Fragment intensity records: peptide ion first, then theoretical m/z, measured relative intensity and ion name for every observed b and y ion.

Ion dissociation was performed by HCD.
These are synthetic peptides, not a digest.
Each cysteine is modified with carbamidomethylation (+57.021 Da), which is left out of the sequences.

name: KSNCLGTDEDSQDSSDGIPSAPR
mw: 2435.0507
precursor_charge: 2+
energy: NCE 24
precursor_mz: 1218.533
mz: [272.1717, 490.2079, 527.2936, 603.2919, 697.3992, 876.3880, 986.4902, 1005.4306, 1101.5171, 1120.4575, 1154.4851, 1316.6077, 1431.6346, 1450.5751, 1560.6772, 1739.6661, 1833.7733, 1909.7716]
intensity: [9, 7, 100, 10, 72, 22, 43, 7, 6, 34, 23, 31, 13, 30, 22, 44, 6, 30]
assignment: ["y2", "b4", "y5", "b5", "y7", "b8", "y10", "b9", "y11", "b10", "y22²⁺", "y13", "y14", "b13", "y15", "b16", "y18", "b18"]

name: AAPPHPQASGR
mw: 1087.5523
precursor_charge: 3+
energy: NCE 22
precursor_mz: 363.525
mz: [143.0815, 175.1190, 308.1641, 319.1725, 376.6935, 390.2096, 425.2199, 473.7463, 474.2459, 509.2649, 518.2681, 615.3209, 752.3798, 849.4326]
intensity: [13, 1, 21, 1, 18, 4, 14, 100, 55, 2, 2, 11, 2, 1]
assignment: ["b2", "y1", "y6²⁺", "y3", "y7²⁺", "y4", "y8²⁺", "y9²⁺", "b5", "y10²⁺", "y5", "y6", "y7", "y8"]

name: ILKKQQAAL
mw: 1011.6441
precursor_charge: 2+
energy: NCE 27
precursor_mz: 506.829
mz: [132.1019, 203.1390, 227.1754, 242.1863, 274.1761, 355.2704, 370.2449, 393.7452, 402.2347, 405.7634, 441.2820, 450.2873, 483.3653, 530.2933, 611.4239, 658.3882, 739.4825, 786.4832, 810.5196, 881.5567, 899.5673]
intensity: [12, 22, 50, 4, 4, 3, 2, 48, 4, 19, 60, 82, 4, 3, 7, 33, 12, 100, 17, 12, 26]
assignment: ["y1", "y2", "b2", "b4²⁺", "y3", "b3", "b6²⁺", "y7²⁺", "y4", "b7²⁺", "b8²⁺", "y8²⁺", "b4", "y5", "b5", "y6", "b6", "y7", "b7", "b8", "y8"]

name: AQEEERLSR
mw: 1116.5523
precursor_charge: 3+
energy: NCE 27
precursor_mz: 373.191
mz: [175.1190, 200.1030, 262.1510, 266.1717, 330.6930, 375.2350, 395.2143, 459.7356, 523.7649]
intensity: [5, 11, 3, 8, 22, 4, 16, 100, 27]
assignment: ["y1", "b2", "y2", "y4²⁺", "y5²⁺", "y3", "y6²⁺", "y7²⁺", "y8²⁺"]